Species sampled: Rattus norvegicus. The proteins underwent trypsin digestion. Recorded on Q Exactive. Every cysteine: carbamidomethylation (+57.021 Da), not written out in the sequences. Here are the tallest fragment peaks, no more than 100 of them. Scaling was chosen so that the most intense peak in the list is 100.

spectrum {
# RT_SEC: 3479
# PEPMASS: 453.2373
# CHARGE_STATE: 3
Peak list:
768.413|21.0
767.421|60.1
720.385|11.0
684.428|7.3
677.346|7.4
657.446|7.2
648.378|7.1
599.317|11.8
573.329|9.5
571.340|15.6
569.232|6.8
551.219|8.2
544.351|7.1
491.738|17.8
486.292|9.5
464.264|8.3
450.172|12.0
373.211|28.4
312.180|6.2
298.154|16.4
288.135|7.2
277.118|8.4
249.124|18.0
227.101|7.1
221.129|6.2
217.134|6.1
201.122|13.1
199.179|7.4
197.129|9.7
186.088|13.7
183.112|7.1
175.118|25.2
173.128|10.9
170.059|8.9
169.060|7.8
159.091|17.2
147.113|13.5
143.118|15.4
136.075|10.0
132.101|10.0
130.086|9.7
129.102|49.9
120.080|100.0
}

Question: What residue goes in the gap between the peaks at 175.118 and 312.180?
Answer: That is a gap of 137.062, so it matches histidine (H) (residue mass 137.059).

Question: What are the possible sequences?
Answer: FEWKPASSLHR
Conf.: fairly high, 95%

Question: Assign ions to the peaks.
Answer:
m/z 175.12: y1
m/z 312.18: y2
m/z 599.32: y5
m/z 767.42: y7
m/z 277.12: b2
m/z 249.12: a2
m/z 120.08: imm F
m/z 159.09: imm W

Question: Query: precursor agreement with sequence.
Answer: The calculated m/z equals 453.2386; accordingly, the error equals -2.8 ppm.

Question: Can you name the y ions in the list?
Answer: y1, y2, y5 and y7.

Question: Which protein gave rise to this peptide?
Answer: Phosphatidylserine synthase 2 (Ptdss2, B2GV22), residues 281 to 291.

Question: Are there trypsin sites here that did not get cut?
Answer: Missed sites: 0.